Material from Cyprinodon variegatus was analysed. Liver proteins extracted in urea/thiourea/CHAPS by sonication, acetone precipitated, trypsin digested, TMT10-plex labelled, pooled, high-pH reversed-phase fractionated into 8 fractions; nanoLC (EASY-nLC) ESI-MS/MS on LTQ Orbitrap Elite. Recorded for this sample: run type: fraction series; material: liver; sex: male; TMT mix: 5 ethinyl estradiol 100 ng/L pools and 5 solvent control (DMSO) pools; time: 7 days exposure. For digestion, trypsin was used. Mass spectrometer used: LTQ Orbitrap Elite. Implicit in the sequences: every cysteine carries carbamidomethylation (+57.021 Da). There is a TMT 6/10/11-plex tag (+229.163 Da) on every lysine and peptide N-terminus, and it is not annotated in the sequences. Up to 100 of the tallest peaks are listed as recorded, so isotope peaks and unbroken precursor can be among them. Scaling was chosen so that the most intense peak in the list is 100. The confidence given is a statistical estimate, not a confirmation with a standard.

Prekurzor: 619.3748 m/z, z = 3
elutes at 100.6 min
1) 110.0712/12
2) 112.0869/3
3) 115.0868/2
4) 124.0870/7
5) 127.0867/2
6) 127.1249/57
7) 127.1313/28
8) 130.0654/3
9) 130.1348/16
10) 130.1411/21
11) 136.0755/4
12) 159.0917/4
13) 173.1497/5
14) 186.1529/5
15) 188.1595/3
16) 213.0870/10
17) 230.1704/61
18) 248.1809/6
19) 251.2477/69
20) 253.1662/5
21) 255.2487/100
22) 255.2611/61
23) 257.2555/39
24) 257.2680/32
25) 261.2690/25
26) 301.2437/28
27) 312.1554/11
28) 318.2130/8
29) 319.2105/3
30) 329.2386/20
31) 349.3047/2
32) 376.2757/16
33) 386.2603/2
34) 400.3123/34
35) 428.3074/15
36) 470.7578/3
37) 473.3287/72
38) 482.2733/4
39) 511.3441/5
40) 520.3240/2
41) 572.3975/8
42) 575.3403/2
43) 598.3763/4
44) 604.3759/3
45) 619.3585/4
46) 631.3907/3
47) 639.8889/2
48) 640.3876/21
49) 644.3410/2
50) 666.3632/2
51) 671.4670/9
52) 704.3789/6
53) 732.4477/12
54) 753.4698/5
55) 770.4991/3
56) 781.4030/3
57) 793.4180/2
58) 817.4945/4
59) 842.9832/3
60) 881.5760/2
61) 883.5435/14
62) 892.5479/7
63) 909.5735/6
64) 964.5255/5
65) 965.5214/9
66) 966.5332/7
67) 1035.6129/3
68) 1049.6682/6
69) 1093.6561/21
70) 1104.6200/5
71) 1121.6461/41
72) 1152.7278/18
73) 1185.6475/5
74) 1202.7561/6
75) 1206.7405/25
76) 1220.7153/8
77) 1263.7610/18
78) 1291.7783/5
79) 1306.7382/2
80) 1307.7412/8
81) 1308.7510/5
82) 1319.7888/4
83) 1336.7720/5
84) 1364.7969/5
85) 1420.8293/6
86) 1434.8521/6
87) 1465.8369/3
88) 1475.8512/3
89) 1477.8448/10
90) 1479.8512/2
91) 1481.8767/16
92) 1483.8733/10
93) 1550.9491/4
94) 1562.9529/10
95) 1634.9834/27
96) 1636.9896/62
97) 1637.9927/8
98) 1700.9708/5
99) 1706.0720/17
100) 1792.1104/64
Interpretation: VVM(ox)ELRPDVVPK, probability 99%
Precursor error: +1.0 ppm
Share of listed intensity explained: 40%
Protein: Peptidyl-prolyl cis-trans isomerase (A0A3Q2CMC8)
Measured neutral mass: 1855.103 Da
Order taken from the database: P7-D8
Identified fragments: 112.09 -> imm(R-NH3), 127.12 -> tag reporter, 127.13 -> tag reporter, 130.13 -> tag reporter, 130.14 -> tag reporter, 230.17 -> cleaved tag, 301.24 -> a1, 312.16 -> PDV internal, 329.24 -> b1, 376.28 -> y1, 400.31 -> a2, 428.31 -> b2, 473.33 -> y2, 482.27 -> LRPD internal, 511.34 -> b3-CH4SO, 520.32 -> y7++, 572.40 -> y3, 575.34 -> b3, 640.39 -> b4-CH4SO, 671.47 -> y4, 704.38 -> b4, 753.47 -> b5-CH4SO, 883.54 -> y6, 909.57 -> b6-CH4SO, 1121.65 -> b8-CH4SO, 1152.73 -> y8, 1185.65 -> b8, 1220.72 -> b9-CH4SO, 1263.76 -> y9-H2O, 1319.79 -> b10-CH4SO